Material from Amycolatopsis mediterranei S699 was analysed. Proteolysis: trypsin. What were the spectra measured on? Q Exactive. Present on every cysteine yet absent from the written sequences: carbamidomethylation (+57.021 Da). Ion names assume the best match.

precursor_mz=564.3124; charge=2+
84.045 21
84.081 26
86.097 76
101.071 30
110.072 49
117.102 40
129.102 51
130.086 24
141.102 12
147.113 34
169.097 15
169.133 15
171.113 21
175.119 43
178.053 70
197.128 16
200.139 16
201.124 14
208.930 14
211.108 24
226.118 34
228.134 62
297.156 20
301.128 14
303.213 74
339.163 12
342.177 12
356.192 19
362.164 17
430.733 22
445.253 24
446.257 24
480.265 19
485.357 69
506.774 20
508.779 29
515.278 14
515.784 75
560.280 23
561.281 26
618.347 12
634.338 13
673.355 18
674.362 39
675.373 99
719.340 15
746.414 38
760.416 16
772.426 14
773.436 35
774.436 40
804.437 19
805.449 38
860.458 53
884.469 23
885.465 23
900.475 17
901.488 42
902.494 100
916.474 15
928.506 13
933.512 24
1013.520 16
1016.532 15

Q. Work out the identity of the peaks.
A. 86.097 L/I immonium | 228.134 b2+ | 175.119 y1+ | 101.071 Q immonium | 211.108 b2-NH3+ | 445.253 y4+ | 560.280 y5+ | 84.045 Q-NH3 immonium | 356.192 b3+ | 673.355 y6+ | 900.475 y8+ | 200.139 a2+ | 772.426 y7+ | 339.163 b3-NH3+

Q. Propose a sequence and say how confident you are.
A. {"VQQVLDAAQR": "secure, 99%"}

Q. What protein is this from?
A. Ribonuclease J (rnj, A0A9R0UBD9), residues 230 to 239.

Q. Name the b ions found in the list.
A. b2 and b3.

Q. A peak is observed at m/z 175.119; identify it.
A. m/z 175.119 corresponds to y1+, i.e. the last residue (R), charge 1+.

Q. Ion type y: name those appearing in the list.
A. y1, y4, y5, y6, y7 and y8.